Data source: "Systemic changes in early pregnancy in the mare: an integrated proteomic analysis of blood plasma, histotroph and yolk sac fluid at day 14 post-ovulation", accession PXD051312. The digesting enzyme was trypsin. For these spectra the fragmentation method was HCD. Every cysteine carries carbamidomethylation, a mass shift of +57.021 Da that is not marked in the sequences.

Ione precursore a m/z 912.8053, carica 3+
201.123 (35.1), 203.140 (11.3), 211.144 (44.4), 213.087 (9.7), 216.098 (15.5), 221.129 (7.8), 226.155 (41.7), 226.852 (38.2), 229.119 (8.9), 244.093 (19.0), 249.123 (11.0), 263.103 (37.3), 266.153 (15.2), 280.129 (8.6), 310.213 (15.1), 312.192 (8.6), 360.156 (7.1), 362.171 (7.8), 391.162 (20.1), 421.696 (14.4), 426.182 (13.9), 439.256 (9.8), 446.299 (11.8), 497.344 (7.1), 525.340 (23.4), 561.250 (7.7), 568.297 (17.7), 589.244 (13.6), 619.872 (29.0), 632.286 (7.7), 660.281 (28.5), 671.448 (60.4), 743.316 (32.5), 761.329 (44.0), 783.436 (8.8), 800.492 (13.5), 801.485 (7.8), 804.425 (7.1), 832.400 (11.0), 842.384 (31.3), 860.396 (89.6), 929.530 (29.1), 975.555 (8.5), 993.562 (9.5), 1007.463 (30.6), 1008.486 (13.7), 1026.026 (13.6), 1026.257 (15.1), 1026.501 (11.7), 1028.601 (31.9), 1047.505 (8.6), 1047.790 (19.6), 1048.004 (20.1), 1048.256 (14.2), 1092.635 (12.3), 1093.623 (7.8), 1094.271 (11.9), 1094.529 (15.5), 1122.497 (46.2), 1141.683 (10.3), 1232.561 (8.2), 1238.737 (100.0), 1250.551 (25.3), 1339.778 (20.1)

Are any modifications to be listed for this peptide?
No, none to report.

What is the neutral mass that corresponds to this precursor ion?
Take the m/z, subtract 1.00728, multiply what remains by 3, and you get 2735.394 Da.

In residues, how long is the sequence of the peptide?
Its length is 24 residues.

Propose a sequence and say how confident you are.
1. PPACYATVFDQFTPLVEEPKSLVK - 99%

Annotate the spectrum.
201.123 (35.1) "int(TV)", 203.140 (11.3) "unknown", 211.144 (44.4) "int(PL)", 213.087 (9.7) "unknown", 216.098 (15.5) "int(DQ-CO)", 221.129 (7.8) "int(FT-CO)", 226.155 (41.7) "int(PK)", 226.852 (38.2) "unknown", 229.119 (8.9) "int(VE)", 244.093 (19.0) "int(DQ)", 249.123 (11.0) "int(FT)", 263.103 (37.3) "int(FD)", 266.153 (15.2) "b3", 280.129 (8.6) "unknown", 310.213 (15.1) "int(PLV)", 312.192 (8.6) "int(TPL)", 360.156 (7.1) "unknown", 362.171 (7.8) "int(VFD)", 391.162 (20.1) "int(FDQ)", 421.696 (14.4) "unknown", 426.182 (13.9) "b4", 439.256 (9.8) "int(PLVE)", 446.299 (11.8) "y4", 497.344 (7.1) "unknown", 525.340 (23.4) "int(PKSLV)", 561.250 (7.7) "a5", 568.297 (17.7) "int(PLVEE)", 589.244 (13.6) "b5", 619.872 (29.0) "y11 2+", 632.286 (7.7) "a6", 660.281 (28.5) "b6", 671.448 (60.4) "y6", 743.316 (32.5) "b7-H2O", 761.329 (44.0) "b7", 783.436 (8.8) "unknown", 800.492 (13.5) "y7", 801.485 (7.8) "unknown", 804.425 (7.1) "unknown", 832.400 (11.0) "a8", 842.384 (31.3) "b8-H2O", 860.396 (89.6) "b8", 929.530 (29.1) "y8", 975.555 (8.5) "unknown", 993.562 (9.5) "unknown", 1007.463 (30.6) "b9", 1008.486 (13.7) "unknown", 1026.026 (13.6) "unknown", 1026.257 (15.1) "unknown", 1026.501 (11.7) "unknown", 1028.601 (31.9) "y9", 1047.505 (8.6) "unknown", 1047.790 (19.6) "unknown", 1048.004 (20.1) "unknown", 1048.256 (14.2) "unknown", 1092.635 (12.3) "unknown", 1093.623 (7.8) "unknown", 1094.271 (11.9) "unknown", 1094.529 (15.5) "unknown", 1122.497 (46.2) "b10", 1141.683 (10.3) "y10", 1232.561 (8.2) "unknown", 1238.737 (100.0) "y11", 1250.551 (25.3) "b11", 1339.778 (20.1) "y12"

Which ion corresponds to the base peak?
The signal at m/z 1238.737 is annotated y11: the last 11 residues (PLVEEPKSLVK), charge 1+.

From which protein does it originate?
Albumin (ALB, A0A3Q2I2E9), residues 426 to 449.